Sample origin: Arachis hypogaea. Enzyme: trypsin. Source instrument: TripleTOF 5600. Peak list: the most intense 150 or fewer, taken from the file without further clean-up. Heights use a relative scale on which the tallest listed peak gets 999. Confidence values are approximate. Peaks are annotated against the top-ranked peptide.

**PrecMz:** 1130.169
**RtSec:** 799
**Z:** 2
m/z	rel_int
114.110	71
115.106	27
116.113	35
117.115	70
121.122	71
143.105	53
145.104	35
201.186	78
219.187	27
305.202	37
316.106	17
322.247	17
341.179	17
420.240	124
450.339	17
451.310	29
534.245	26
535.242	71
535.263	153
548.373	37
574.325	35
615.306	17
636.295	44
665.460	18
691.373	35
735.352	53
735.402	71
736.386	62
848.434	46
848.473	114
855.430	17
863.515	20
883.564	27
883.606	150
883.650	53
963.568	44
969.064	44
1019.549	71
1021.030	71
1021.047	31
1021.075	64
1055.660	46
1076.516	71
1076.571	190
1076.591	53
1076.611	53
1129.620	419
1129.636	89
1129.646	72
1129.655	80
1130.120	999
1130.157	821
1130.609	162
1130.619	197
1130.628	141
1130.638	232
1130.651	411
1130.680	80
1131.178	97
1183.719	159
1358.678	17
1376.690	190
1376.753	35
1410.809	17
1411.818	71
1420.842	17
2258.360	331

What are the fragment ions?
| m/z | ion |
|---|---|
| 451.310 | y1+ +K(+304.21) |
| 883.606 | y2+ +K(+304.21) |
| 1055.660 | y4+ +GD |
| 1183.719 | y6+ +GA |
| 1411.818 | y8+ +LD |
| 420.240 | b1+ +(+304.21)-D |
| 535.263 | b2+ +D |
| 848.473 | b5+ +TVI |
| 1076.571 | b7+ +LD |
| 1376.690 | b11+ |
| 1358.678 | b11-H2O+ |
| 114.110 | tag reporter |
| 115.106 | tag reporter |
| 116.113 | tag reporter |
| 117.115 | tag reporter |
| 121.122 | tag reporter |

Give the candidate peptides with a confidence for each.
(+304.21)-DDTVILDGAGDK(+304.21)K(+304.21) (confidence 99%)

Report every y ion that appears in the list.
y1, y2, y4, y6 and y8.

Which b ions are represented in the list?
b1, b2, b5, b7 and b11.